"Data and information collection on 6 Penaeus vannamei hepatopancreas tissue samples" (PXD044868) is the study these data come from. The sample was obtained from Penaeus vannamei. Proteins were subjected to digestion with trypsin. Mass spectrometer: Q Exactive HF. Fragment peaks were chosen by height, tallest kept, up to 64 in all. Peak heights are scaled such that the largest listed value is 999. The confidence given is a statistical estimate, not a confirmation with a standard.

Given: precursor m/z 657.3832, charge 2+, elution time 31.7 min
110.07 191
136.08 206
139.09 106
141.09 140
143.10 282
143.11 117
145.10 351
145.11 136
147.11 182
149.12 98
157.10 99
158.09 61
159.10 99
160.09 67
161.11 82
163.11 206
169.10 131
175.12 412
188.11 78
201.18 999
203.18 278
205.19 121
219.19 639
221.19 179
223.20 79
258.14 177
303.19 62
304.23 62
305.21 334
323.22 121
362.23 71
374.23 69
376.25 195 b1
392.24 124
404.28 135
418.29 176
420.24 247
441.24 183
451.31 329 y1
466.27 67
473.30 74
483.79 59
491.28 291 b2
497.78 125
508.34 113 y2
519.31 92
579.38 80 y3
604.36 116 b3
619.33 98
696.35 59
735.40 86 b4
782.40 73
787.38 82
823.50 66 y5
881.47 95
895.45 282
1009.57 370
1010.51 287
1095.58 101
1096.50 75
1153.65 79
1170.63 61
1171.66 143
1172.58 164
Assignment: (+304.21)-ADLMAGK(+304.21) - 90%
Mods: an iTRAQ 8-plex tag on the N-terminus and an iTRAQ 8-plex tag on K7 | Calculated mass: 1312.7634 Da | Mass error: -8.8 ppm | Explained intensity: 12% | Protein: Elongation factor Tu (C7M84_023238, A0A3R7QM95) | Location: 449-455 | Protein's organism: Penaeus vannamei